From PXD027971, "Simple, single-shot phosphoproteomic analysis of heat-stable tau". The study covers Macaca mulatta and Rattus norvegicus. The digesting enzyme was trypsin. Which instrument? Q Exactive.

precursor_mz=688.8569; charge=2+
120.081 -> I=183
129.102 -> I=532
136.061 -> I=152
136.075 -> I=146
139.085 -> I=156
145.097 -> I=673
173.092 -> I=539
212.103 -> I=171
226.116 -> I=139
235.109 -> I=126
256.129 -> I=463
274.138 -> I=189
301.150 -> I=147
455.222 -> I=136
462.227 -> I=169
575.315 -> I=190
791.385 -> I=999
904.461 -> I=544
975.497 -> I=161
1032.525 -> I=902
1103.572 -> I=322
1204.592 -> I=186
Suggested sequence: TATAGAISELAESR
Chance of being right: 0.99
Monoisotopic mass: 1375.6943 Da
Precursor mass error: +3.6 ppm
Explained intensity: 78%
Source protein: Sperm antigen with calponin homology and coiled-coil domains 1 (SPECC1, F6YFS0)
Protein positions: 76-89
Organism: Macaca mulatta
Measured neutral mass: 1375.699 Da
Ion assignments: 145.097 [a_2], 173.092 [b_2], 256.129 [b_3-H2O], 274.138 [b_3], 301.150 [int. ATAG], 455.222 [b_6-H2O], 462.227 [y_4], 575.315 [y_5], 791.385 [y_7], 904.461 [y_8], 975.497 [y_9], 1032.525 [y_10], 1103.572 [y_11], 1204.592 [y_12]